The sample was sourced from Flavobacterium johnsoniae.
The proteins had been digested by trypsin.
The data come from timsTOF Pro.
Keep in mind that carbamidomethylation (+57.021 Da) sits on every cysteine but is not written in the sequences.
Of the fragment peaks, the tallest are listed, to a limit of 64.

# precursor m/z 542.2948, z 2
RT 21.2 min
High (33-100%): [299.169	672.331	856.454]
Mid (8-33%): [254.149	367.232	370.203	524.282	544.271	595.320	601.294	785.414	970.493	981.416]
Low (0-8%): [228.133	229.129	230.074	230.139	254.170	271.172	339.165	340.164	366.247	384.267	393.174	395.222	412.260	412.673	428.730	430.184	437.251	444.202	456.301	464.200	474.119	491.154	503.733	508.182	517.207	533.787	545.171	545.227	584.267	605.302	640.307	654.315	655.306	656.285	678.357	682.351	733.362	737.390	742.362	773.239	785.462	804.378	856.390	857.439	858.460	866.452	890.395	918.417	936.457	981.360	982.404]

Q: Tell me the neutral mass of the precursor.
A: That works out to 1082.575 Da: (m/z − 1.00728) × 2.

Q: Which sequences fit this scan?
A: {"LNALAGPNGEK": 0.99}

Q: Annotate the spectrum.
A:
mz,ion
672.331,y7
299.169,b3
856.454,y9
601.294,y6
785.414,y8
970.493,y10
544.271,y5
655.306,y7-NH3
228.133,b2
412.260,b4
340.164,int(AGPN)
654.315,y7-H2O
428.730,y9++
271.172,a3
584.267,y6-NH3

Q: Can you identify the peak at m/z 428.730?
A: The annotation at m/z 428.730 is y9++, which stands for the last 9 residues (ALAGPNGEK), charge 2+.

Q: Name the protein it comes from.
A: 2-dehydro-3-deoxyphosphooctonate aldolase (SAMN05444388_10464, A0A1M5M7V9), residues 79 to 89 (shared; other genes: 1).

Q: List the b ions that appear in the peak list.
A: b2, b3 and b4.

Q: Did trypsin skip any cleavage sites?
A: No, none.